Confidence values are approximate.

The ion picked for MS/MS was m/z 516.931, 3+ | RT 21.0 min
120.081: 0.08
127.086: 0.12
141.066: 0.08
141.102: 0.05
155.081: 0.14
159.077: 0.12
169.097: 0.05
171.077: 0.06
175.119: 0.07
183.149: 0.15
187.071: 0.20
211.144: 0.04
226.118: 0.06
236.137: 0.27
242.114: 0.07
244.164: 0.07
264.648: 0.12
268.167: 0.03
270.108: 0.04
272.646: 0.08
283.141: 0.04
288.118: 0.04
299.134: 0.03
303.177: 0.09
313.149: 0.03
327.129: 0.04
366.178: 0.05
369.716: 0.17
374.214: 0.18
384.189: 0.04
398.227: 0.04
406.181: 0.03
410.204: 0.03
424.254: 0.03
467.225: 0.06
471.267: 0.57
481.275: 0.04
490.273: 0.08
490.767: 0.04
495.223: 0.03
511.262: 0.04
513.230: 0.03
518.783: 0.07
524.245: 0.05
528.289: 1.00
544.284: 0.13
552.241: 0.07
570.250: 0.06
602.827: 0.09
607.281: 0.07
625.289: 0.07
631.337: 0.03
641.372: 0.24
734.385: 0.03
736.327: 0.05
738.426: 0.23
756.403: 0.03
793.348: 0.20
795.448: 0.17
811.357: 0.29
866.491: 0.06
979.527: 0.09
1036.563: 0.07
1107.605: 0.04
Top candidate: GETGPAGP(+15.99)AGPIGPAGAR (good)
Elemental formula: C65H105N21O23 | Calculated monoisotopic mass: 1547.7692 Da | Matched intensity: 84% | Cleavages seen: 14 of 17 | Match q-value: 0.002 | From protein: Collagen alpha-1(I) chain (Col1a1, P02454) | Taxon: Rattus norvegicus | Observed mass: 1547.771 Da | Residues the ladder does not order: G1-E2, P5-A6, G16-A17
Peaks accounted for: 175.12 is y1 | 303.18 is y3 | 374.21 is y4 | 471.27 is y5 | 236.14 is y5^2 | 528.29 is y6 | 264.65 is y6^2 | 641.37 is y7 | 738.43 is y8 | 369.72 is y8^2 | 795.45 is y9 | 398.23 is y9^2 | 866.49 is y10 | 979.53 is y11 | 490.27 is y11^2 | 518.78 is y12^2 | 602.83 is y14^2 | 631.34 is y15^2 | 187.07 is b2 | 288.12 is b3 | 513.23 is b6 | 570.25 is b7 | 811.36 is b10 | 270.11 is b3-H2O | 327.13 is b4-H2O | 495.22 is b6-H2O | 552.24 is b7-H2O | 736.33 is b9-H2O | 793.35 is b10-H2O | 159.08 is a2 | 127.09 is internal-GP-CO | 141.10 is internal-PA-CO | 155.08 is internal-GP | 169.10 is internal-PA | 171.08 is internal-GP(+15.99) | 183.15 is internal-PI-CO | 211.14 is internal-PI | 226.12 is internal-GPA | 242.11 is internal-AGP(+15.99) | 268.17 is internal-GPI | 283.14 is internal-GPAG | 299.13 is internal-GP(+15.99)AG | 313.15 is internal-AGP(+15.99)A | 410.20 is internal-PAGP(+15.99)A | 467.23 is internal-PAGP(+15.99)AG

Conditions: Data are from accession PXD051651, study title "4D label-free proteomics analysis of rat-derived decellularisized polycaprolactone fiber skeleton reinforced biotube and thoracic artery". The sample derives from Rattus norvegicus. The study profiles the proteins in two decellularized rat-derived scaffolds to judge their capacity to induce vascular regeneration as vascular grafts. It compares a decellularized polycaprolactone fiber skeleton reinforced biotube with decellularized thoracic artery using label-free proteomics. Recorded for this sample: material: decellularized polycaprolactone fiber reinforced biotube. Digested with trypsin. Mass spectrometer: Orbitrap Fusion. Fragmentation method: HCD.